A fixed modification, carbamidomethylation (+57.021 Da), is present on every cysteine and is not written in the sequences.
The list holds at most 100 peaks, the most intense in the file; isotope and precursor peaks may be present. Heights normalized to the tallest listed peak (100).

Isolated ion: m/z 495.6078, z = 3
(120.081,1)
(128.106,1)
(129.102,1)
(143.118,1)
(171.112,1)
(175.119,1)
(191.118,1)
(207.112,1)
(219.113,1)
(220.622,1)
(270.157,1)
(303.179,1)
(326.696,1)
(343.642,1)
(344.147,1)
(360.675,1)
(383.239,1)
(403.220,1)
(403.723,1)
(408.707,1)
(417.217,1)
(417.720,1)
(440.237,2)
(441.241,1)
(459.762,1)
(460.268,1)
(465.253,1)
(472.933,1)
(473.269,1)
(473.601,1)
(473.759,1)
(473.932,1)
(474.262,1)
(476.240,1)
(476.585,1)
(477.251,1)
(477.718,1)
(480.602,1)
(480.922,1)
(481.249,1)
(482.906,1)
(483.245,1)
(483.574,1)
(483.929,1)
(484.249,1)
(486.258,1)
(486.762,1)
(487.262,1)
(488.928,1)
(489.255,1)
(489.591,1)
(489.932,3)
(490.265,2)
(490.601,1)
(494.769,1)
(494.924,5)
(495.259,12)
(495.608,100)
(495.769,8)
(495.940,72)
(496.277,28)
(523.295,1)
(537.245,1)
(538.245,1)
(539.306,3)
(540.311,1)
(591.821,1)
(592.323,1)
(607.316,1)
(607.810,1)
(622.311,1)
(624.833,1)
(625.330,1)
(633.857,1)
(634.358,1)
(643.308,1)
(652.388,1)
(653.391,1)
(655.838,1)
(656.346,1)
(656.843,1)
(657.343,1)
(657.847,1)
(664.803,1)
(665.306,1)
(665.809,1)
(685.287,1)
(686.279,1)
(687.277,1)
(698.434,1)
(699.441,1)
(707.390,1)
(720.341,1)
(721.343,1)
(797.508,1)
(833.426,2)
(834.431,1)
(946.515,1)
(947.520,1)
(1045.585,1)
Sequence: AFGRSSNLLVHQR, probability 99%
Modifications: none
Elemental formula: C64H105N23O18
Mass error: +0.5 ppm
Explained intensity: 83%
Bonds covered: 8 of 12
Measured neutral mass: 1483.802 Da
Residues the ladder does not order: G3-N7
Annotated peaks: 120.081 Imm-F, 175.119 y1+, 191.118 a2+, 219.113 b2+, 220.622 y3++, 270.157 y4++, 303.179 y2+, 326.696 y5++, 360.675 b7++, 383.239 y6++, 408.707 b8-NH3++, 417.217 b8++, 417.720 b8++ iso1, 440.237 y3+, 441.241 y3+ iso1, 465.253 b9-NH3++, 473.759 b9++, 474.262 b9++ iso1, 489.932 precursor-NH3+++, 490.265 precursor-NH3+++ iso1, 490.601 precursor-NH3+++ iso2, 495.608 precursor+++, 495.940 precursor+++ iso1, 496.277 precursor+++ iso2, 523.295 b10++, 539.306 y4+, 540.311 y4+ iso1, 591.821 b11++, 592.323 b11++ iso1, 633.857 y11++, 634.358 y11++ iso1, 652.388 y5+, 653.391 y5+ iso1, 707.390 y12++, 720.341 b7+, 721.343 b7+ iso1, 833.426 b8+, 834.431 b8+ iso1, 946.515 b9+, 947.520 b9+ iso1, 1045.585 b10+

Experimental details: Ion dissociation was performed by HCD. Source: synthetic peptides.